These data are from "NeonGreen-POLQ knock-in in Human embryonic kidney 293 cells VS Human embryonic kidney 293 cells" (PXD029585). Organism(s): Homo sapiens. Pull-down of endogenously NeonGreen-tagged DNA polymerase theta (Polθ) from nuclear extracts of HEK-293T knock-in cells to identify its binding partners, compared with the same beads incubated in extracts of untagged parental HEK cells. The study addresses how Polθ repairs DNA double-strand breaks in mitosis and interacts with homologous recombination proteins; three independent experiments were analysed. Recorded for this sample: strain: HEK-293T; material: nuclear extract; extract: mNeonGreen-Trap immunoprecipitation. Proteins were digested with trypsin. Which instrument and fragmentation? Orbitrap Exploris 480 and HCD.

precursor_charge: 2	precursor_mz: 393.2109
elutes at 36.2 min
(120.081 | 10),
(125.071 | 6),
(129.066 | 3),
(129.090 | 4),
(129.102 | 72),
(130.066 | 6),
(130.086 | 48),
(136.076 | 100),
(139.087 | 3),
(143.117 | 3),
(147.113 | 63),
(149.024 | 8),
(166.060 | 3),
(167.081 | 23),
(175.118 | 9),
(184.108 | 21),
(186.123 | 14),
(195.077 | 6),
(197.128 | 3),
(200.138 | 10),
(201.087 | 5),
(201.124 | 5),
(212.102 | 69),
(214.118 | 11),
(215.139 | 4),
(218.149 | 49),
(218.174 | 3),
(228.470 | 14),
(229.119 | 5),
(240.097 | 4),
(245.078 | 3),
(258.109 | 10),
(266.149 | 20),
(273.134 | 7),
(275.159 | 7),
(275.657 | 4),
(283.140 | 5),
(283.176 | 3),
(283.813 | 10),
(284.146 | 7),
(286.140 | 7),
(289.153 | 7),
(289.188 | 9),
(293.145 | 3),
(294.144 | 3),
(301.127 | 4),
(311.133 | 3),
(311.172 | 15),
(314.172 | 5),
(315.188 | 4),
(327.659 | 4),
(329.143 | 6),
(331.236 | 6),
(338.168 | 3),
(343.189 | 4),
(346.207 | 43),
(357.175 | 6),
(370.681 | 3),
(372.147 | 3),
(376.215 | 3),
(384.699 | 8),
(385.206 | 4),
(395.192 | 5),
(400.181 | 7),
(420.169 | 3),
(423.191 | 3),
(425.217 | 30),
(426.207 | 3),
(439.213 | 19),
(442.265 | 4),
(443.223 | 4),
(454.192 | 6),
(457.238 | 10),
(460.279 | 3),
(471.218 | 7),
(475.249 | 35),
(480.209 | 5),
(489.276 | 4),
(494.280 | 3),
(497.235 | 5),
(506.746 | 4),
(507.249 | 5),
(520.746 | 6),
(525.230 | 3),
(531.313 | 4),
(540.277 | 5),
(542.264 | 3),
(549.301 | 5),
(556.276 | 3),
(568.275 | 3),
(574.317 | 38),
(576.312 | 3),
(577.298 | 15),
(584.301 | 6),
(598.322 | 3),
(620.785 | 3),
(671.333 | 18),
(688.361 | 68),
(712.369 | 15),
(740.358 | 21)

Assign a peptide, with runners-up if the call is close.
PNVEGAAK [confident, 99%]

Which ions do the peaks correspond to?
129.066 int(GA), 129.102 y1-H2O, 130.086 y1-NH3, 147.113 y1, 184.108 a2, 186.123 int(NV-CO), 195.077 b2-NH3, 200.138 y2-H2O, 201.124 y2-NH3, 212.102 b2, 214.118 int(NV), 218.149 y2, 229.119 int(VE), 240.097 int(EGA-H2O), 258.109 int(EGA), 283.176 a3, 286.140 int(VEG), 289.188 y3, 294.144 b3-NH3, 311.172 b3, 329.143 int(EGAA), 346.207 y4, 357.175 int(VEGA), 384.699 precursor-NH3++, 400.181 int(NVEG), 423.191 b4-NH3, 457.238 y5-H2O, 475.249 y5, 480.209 b5-NH3, 497.235 b5, 540.277 a6, 568.275 b6, 574.317 y6, 671.333 y7-NH3, 688.361 y7

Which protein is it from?
Guanine nucleotide-binding protein-like 3 (GNL3, Q9BVP2), residues 381 to 388.